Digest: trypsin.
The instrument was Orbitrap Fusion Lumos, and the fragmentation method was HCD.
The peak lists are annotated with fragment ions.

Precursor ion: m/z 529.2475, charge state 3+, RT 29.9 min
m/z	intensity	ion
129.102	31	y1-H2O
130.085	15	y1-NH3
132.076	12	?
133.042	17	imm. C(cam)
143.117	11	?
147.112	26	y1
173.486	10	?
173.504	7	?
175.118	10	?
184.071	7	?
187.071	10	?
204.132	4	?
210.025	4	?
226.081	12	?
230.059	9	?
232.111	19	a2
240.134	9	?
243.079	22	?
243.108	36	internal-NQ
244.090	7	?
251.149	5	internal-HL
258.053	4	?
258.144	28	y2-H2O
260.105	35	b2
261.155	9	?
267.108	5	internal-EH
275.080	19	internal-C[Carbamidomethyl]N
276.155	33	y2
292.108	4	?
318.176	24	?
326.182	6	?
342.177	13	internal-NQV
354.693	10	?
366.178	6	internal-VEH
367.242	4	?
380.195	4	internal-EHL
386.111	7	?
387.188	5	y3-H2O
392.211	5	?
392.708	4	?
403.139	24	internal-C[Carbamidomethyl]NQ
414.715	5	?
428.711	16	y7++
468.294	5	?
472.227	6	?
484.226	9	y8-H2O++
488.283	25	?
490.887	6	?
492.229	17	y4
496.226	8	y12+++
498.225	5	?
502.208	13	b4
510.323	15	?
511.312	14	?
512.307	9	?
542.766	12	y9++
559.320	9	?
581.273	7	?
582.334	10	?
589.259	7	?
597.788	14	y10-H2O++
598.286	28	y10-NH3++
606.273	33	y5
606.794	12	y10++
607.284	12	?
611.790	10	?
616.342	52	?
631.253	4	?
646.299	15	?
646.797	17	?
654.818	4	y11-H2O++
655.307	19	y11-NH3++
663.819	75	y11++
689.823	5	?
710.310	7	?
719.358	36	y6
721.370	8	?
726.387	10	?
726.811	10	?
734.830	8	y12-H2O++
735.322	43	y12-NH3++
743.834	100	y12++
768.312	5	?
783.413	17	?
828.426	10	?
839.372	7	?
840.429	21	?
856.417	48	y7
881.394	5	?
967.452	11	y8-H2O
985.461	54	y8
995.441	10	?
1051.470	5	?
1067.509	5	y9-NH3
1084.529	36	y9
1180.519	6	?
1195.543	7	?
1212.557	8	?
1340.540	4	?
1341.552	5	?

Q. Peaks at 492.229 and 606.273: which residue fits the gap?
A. Delta = 114.044; match: asparagine (N) (residue mass 114.043).

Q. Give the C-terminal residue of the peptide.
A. Lysine, K.

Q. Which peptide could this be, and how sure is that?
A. VC[Carbamidomethyl]NQVEHLNSEEK (prob. 99%)
Probably co-isolated: RPITGGSGGGEGAGLGGGK (3+), giving 204.132 (y2) | 261.155 (y3) | 318.176 (y4) | 367.242 (b3) | 468.294 (b4) | 488.283 (y6) | 559.320 (y7) | 582.334 (b6) | 616.342 (y8) | 726.387 (b8) | 783.413 (b9) | 840.429 (b10)